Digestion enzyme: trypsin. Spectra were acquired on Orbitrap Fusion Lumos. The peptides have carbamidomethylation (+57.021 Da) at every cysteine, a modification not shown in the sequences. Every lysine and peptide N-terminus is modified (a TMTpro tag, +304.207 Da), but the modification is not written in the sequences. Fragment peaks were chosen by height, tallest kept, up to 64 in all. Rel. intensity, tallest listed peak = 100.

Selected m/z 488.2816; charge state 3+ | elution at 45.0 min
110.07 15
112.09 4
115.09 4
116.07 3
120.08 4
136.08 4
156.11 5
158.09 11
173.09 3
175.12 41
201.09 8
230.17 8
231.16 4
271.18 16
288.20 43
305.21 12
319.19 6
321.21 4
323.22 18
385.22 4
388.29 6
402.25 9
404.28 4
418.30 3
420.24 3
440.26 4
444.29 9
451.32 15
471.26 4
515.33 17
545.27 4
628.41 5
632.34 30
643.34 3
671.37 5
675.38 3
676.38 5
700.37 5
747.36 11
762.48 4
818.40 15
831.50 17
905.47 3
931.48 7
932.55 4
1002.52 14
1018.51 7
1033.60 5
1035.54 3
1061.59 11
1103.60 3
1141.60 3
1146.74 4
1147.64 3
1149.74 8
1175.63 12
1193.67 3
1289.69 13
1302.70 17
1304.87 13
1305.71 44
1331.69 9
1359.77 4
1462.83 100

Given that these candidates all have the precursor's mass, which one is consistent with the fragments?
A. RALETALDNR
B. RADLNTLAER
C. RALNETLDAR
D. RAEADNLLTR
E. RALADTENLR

Option: E; peptide: RALADTENLR. Looking at matched b and y ions, we get 6 for A, 4 for B, 6 for C, 4 for D and 14 for E.

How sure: confident
Identified fragments:
ion	m/z
precursor	1462.83
y2	288.20
y1	175.12
y5	632.34
b3^2+	323.22
b5	831.50
b2-17	515.33
y2-17	271.18
y7	818.40
y9	1002.52
cleaved tag	305.21
b8	1175.63
y6	747.36
y1-17	158.09
b7	1061.59
y3	402.25
y8	931.48
a7	1033.60
b3-17	628.41
y3-17	385.22
b1^2+	231.16
b6	932.55
Imm-R-17	112.09
a8	1147.64